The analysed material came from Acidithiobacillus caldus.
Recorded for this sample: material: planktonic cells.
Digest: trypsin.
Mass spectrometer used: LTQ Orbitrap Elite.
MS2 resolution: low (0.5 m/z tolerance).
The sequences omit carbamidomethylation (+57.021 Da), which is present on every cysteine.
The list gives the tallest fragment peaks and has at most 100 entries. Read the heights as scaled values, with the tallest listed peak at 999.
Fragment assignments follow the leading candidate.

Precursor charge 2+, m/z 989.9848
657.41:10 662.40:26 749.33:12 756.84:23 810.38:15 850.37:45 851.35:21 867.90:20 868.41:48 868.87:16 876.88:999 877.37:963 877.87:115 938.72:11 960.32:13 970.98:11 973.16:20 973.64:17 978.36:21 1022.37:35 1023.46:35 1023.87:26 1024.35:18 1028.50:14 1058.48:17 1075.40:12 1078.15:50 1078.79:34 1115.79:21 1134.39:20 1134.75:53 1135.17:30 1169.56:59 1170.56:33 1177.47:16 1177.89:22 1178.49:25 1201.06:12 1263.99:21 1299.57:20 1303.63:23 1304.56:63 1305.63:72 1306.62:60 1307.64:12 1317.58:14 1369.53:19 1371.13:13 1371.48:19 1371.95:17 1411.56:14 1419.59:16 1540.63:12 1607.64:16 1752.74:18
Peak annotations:
y6	662.40
y8	850.37
y10	1022.37
y17++	876.88
b13-H2O	1299.57
y8 isotope	851.35
Top hit: LIPDGNAEFTAGMGMLVDK
Confidence in the match: probable, 90%
Mods: none; Formula: C86H139N21O28S2; Calculated monoisotopic mass: 1977.9540 Da; Mass error: +0.5 ppm; Share of listed intensity explained: 34%; Backbone bonds with an ion: 4 of 18; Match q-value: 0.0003